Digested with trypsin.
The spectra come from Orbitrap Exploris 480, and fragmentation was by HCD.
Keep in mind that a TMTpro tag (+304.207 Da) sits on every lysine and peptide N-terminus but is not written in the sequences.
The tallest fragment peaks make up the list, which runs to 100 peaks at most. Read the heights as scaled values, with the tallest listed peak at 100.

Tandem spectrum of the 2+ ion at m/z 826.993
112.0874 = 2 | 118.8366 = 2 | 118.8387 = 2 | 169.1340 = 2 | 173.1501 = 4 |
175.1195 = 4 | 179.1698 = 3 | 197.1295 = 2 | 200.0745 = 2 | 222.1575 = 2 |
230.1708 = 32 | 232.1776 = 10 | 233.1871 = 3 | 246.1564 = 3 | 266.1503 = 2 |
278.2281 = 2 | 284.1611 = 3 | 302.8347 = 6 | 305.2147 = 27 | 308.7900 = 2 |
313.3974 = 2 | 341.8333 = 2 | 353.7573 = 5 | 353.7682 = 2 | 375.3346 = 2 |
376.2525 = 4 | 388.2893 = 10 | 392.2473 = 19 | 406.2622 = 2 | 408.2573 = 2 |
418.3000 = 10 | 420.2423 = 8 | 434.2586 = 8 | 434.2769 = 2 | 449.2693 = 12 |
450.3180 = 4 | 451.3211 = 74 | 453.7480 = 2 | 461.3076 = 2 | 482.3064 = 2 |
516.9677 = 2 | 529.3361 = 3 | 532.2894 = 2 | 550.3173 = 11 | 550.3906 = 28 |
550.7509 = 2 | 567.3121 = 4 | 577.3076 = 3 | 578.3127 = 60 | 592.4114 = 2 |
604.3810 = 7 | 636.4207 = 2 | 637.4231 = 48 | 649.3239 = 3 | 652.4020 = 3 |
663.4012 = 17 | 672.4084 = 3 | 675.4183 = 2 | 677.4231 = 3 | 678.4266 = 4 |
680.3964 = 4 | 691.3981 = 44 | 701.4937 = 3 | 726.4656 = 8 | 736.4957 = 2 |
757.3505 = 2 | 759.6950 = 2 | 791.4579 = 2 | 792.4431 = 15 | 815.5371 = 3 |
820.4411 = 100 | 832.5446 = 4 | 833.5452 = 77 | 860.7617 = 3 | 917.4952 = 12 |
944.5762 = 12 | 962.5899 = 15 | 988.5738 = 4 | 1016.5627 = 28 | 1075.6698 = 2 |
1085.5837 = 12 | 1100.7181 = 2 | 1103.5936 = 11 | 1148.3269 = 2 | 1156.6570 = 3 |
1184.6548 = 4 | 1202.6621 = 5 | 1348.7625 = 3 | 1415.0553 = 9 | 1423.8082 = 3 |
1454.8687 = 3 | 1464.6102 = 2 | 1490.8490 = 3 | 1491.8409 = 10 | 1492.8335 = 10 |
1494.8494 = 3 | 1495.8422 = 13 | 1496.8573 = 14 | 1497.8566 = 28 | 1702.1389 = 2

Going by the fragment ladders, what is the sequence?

Precursor at m/z 826.993 and 2+, hence neutral mass 1651.971 Da.

From a start of water plus a proton (19.018), the y ions read from the C-terminal end:
y1 451.3211: +432.3033 = K(+304.21)
y2 550.3906: +99.0695 = V
y3 637.4231: +87.0325 = S
y4 736.4957: +99.0726 = V
y5 833.5452: +97.0495 = P
y6 962.5899: +129.0447 = E
y7 1075.6698: +113.0799 = L/I
From the end of the y ladder to the whole peptide (MH+): 577.31 = a gap, perhaps S + W, after taking off the terminal +304.21

b fragments, read from the N-terminus, starting with one proton (1.007):
b1 392.2473: +391.2400 = S with the terminal +304.21
b2 449.2693: +57.0220 = G
b3 578.3127: +129.0434 = E
b4 691.3981: +113.0854 = L/I
b5 820.4411: +129.0430 = E
b6 917.4952: +97.0541 = P
b7 1016.5627: +99.0675 = V
b8 1103.5936: +87.0309 = S
b9 1202.6621: +99.0685 = V
MH+ less water exceeds the last b ion by 432.31, corresponding to K(+304.21)

SGEIEPVSVK matches; calculated mass 1651.964 Da. The steps do not tell L from I, so the letters chosen there are not shown by the ladders.

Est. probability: 99%
Fragment ions: 169.1340 (int PV-CO), 197.1295 (int PV), 266.1503 (int PVS-H2O), 284.1611 (int PVS), 305.2147 (intact tag), 392.2473 (b1), 449.2693 (b2), 451.3211 (y1), 529.3361 (y7-H2O(2+)), 550.3173 (a3), 550.3906 (y2), 578.3127 (b3), 637.4231 (y3), 663.4012 (a4), 691.3981 (b4), 736.4957 (y4), 792.4431 (a5), 815.5371 (y5-H2O), 820.4411 (b5), 833.5452 (y5), 917.4952 (b6), 944.5762 (y6-H2O), 962.5899 (y6), 988.5738 (a7), 1016.5627 (b7), 1075.6698 (y7), 1085.5837 (b8-H2O), 1103.5936 (b8), 1184.6548 (b9-H2O), 1202.6621 (b9)